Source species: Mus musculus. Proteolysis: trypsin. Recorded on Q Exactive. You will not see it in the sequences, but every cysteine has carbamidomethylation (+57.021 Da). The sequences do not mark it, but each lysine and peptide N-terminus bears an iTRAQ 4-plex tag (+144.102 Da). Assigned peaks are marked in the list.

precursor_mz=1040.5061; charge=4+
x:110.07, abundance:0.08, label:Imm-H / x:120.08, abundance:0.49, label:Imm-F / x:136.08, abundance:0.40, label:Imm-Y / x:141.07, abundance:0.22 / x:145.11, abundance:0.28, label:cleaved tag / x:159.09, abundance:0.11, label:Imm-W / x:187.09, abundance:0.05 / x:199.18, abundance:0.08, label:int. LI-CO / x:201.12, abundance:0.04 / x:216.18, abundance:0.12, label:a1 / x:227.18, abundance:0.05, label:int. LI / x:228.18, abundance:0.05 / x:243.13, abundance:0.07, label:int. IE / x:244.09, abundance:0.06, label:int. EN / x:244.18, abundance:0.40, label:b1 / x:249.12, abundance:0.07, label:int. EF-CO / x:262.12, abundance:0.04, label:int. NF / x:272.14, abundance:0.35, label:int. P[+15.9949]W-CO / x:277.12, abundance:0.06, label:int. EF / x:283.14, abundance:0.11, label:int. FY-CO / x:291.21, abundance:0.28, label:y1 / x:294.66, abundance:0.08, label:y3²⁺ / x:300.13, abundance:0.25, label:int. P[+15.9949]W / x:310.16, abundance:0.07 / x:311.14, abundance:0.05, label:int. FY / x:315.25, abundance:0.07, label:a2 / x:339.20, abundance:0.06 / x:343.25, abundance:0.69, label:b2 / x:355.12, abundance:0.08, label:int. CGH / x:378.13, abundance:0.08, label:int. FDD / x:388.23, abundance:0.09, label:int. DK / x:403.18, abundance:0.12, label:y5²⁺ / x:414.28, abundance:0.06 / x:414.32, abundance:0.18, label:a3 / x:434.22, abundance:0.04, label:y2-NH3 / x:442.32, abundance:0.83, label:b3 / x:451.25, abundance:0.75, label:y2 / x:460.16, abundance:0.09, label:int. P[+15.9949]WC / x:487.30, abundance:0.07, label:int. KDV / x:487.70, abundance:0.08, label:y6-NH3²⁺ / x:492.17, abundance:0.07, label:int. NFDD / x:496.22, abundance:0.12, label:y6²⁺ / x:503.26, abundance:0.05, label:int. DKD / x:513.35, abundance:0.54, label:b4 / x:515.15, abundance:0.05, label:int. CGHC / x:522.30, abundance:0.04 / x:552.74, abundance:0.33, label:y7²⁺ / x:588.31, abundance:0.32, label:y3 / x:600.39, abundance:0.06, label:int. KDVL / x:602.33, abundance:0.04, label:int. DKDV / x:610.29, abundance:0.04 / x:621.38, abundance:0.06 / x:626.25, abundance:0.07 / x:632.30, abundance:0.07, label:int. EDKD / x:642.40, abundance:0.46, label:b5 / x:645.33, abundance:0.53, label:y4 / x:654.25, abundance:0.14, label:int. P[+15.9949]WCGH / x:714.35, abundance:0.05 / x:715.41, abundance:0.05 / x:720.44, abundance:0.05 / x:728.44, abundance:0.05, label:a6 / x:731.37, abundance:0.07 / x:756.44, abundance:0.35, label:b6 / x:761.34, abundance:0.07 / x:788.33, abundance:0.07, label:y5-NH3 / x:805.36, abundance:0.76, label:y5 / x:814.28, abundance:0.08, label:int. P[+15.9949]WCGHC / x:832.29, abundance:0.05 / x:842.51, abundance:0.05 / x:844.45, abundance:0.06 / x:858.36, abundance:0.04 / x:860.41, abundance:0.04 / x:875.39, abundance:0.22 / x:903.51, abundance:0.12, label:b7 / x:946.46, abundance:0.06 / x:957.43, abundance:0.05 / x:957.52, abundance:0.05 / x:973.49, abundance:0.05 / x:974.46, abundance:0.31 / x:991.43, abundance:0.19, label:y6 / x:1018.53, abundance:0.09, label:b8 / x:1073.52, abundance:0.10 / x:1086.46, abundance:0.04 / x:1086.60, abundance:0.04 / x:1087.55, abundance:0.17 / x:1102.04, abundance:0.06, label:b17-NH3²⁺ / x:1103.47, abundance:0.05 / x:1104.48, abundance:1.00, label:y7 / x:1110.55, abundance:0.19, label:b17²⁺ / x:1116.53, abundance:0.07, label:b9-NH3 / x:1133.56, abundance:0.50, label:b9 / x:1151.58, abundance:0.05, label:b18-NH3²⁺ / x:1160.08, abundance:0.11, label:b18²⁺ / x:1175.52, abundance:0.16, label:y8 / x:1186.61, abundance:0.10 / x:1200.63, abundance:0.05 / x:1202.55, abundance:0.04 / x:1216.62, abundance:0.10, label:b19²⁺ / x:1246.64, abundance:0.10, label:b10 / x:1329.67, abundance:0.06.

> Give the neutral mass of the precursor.
4157.995 Da, calculated as (m/z − 1.00728) × 4.

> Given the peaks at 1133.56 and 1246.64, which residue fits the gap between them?
The gap amounts to 113.08; the matching residue is leucine or isoleucine (L/I) at residue mass 113.08.

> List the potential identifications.
VVVAENFDDIVNEEDKDVLIEFYAP[+15.9949]WCGHCK, probability 90%

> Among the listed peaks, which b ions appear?
b1, b2, b3, b4, b5, b6, b7, b8, b9, b10, b17, b18 and b19.

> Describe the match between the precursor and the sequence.
The error is -3.1 ppm, given a calculated m/z of 1040.5093.

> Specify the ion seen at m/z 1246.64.
The m/z 1246.64 peak is b10, meaning the first 10 residues (VVVAENFDDI), charge 1+.

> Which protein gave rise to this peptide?
Protein disulfide-isomerase A3 (Pdia3, P27773), residues 380 to 410.